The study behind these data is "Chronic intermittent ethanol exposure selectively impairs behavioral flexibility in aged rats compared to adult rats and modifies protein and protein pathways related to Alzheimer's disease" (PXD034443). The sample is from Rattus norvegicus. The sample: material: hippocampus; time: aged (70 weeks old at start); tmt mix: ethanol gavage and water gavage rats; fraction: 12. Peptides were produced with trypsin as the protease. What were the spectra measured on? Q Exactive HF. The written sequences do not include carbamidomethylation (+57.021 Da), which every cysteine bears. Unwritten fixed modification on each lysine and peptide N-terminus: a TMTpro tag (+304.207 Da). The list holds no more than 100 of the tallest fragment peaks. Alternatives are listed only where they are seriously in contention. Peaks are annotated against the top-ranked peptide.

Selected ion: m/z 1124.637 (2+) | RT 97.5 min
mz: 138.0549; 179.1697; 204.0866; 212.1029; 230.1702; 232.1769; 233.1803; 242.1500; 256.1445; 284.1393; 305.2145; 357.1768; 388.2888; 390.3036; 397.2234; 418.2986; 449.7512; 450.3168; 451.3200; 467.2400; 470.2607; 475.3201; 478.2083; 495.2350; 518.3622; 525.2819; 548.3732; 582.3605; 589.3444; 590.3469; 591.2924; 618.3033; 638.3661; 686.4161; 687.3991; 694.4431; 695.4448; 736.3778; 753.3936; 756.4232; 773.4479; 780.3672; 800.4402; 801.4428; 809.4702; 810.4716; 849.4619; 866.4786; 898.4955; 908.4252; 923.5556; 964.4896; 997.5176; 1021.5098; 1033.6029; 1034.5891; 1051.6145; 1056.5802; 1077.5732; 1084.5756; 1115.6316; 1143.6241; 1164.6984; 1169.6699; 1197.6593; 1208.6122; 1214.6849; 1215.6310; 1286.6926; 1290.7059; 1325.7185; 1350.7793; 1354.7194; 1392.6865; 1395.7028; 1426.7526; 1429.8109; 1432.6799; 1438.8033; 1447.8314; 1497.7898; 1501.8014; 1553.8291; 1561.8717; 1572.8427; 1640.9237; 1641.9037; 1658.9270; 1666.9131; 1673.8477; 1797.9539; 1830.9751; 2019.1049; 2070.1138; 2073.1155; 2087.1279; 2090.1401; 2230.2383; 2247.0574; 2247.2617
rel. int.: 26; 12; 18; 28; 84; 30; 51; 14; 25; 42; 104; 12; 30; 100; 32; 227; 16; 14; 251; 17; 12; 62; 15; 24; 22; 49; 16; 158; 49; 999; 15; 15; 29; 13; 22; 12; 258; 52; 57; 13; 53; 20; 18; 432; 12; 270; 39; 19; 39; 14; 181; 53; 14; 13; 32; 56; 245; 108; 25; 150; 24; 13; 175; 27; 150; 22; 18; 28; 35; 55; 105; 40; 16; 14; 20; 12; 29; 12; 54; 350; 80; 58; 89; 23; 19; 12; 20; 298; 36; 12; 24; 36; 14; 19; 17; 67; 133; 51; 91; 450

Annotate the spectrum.
451.3200 (y1+), 582.3605 (y2+), 695.4448 (y3+), 810.4716 (y4+), 923.5556 (y5+), 1051.6145 (y6+), 1164.6984 (y7+), 1350.7793 (y8+), 1447.8314 (y9+), 1561.8717 (y10+), 1658.9270 (y11+), 1830.9751 (y13+), 418.2986 (b1+), 475.3201 (b2+), 590.3469 (b3+), 687.3991 (b4+), 801.4428 (b5+), 898.4955 (b6+), 1084.5756 (b7+), 1197.6593 (b8+), 1325.7185 (b9+), 1438.8033 (b10+), 1553.8291 (b11+), 1666.9131 (b12+), 1797.9539 (b13+), 1033.6029 (y6-H2O+), 1034.5891 (y6-NH3+), 1429.8109 (y9-H2O+), 1640.9237 (y11-H2O+), 1641.9037 (y11-NH3+), 390.3036 (a1+), 773.4479 (a5+), 1056.5802 (a7+), 1169.6699 (a8+), 1115.6316 (precursor-H2O++), 212.1029 (internal PN), 242.1500 (internal LQ), 256.1445 (internal PW-CO), 284.1393 (internal PW), 357.1768 (internal QID), 397.2234 (internal PWL), 470.2607 (internal LQID), 495.2350 (internal PNPW), 525.2819 (internal PWLQ), 638.3661 (internal PWLQI), 736.3778 (internal PNPWLQ), 753.3936 (internal PWLQID), 305.2145 (tag ion)

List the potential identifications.
1. IGDPNPWLQIDLMK - high, 99%

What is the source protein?
Contactin-associated protein 1 (Cntnap1, P97846), residues 66 to 79.

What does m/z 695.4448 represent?
m/z 695.4448 is assigned as y3+, that is, the last 3 residues (LMK), charge 1+.

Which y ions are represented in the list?
y1, y2, y3, y4, y5, y6, y7, y8, y9, y10, y11 and y13.

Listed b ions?
b1, b2, b3, b4, b5, b6, b7, b8, b9, b10, b11, b12 and b13.